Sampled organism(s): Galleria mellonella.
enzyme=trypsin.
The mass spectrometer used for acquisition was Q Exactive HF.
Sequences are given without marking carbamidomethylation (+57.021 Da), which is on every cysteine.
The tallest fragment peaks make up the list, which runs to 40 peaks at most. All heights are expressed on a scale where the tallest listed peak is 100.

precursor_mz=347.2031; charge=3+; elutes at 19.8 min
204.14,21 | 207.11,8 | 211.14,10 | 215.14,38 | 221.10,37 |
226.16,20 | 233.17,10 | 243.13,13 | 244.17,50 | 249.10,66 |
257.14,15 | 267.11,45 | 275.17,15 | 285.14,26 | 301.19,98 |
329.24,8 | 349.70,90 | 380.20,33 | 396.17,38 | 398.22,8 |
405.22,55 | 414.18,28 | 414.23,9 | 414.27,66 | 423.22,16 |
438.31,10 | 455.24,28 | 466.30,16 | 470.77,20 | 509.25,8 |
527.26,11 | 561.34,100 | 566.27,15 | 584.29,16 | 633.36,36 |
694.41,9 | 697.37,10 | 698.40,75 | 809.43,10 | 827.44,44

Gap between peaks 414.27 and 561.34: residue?
The separation is 147.07, consistent with phenylalanine (F) at residue mass 147.07.

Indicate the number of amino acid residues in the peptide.
Length: 9 residues.

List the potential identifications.
VIEHFLGPK
Chance of being right: 99%
Also possible: none found

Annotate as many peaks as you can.
244.17 (y2) | 301.19 (y3) | 414.27 (y4) | 561.34 (y5) | 698.40 (y6) | 349.70 (y6(2+)) | 827.44 (y7) | 414.23 (y7(2+)) | 470.77 (y8(2+)) | 226.16 (y2-18) | 809.43 (y7-18) | 405.22 (y7-18(2+)) | 215.14 (internal IE-28) | 243.13 (internal IE) | 249.10 (internal EH-18) | 257.14 (internal HF-28) | 267.11 (internal EH) | 285.14 (internal HF) | 396.17 (internal EHF-18) | 398.22 (internal HFL) | 414.18 (internal EHF) | 455.24 (internal HFLG)

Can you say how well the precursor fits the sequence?
The error is +1.2 ppm, given a calculated m/z of 347.2027.

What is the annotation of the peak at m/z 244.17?
Ion y2 is the peak at m/z 244.17: the last 2 residues (PK), charge 1+.

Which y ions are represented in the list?
y2, y3, y4, y5, y6, y7 and y8.

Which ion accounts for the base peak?
m/z 561.34 = y5; the last 5 residues (FLGPK), charge 1+.